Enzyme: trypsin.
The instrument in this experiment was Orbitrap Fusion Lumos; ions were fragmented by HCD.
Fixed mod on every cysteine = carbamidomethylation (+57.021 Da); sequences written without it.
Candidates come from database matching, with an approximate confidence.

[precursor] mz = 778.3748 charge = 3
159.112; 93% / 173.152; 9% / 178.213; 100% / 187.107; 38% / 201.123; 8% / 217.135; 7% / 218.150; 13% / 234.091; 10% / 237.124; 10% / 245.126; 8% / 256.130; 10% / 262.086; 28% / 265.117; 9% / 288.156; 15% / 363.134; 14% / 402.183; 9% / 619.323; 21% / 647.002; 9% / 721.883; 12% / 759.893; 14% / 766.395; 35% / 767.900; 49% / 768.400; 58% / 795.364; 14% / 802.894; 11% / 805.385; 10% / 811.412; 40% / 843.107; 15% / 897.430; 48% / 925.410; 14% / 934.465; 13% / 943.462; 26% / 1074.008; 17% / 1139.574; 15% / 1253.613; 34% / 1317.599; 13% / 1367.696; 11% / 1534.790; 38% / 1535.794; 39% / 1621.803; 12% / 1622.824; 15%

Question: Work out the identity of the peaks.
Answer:
218.150 → y2
619.323 → y5
766.395 → y6
897.430 → y7
1139.574 → y8
1253.613 → y9
1534.790 → y12
767.900 → y12 2+
1621.803 → y13
811.412 → y13 2+
943.462 → y15 2+
1074.008 → y17 2+
187.107 → b2
288.156 → b3
201.123 → y2-NH3
802.894 → y13-NH3 2+
934.465 → y15-H2O 2+
159.112 → a2
234.091 → TC-CO internal
237.124 → TY-CO internal
256.130 → SPA internal
262.086 → TC internal
265.117 → TY internal
363.134 → TCT internal
402.183 → CQL internal
768.400 → y12 2+ M+1
1535.794 → y12 M+1

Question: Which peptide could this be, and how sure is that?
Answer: SVTCTYSPALNK(+114.04)MFCQLAK (prob. 0.99)

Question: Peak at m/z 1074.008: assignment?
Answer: The ion y17 2+ gives the peak at m/z 1074.008; it corresponds to the last 17 residues (TCTYSPALNKMFCQLAK), charge 2+.

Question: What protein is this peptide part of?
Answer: Cellular tumor antigen p53 (TP53, P04637), residues 121 to 139.

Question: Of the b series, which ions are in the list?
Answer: b2 and b3.

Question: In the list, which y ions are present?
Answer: y2, y5, y6, y7, y8, y9, y12, y13, y15 and y17.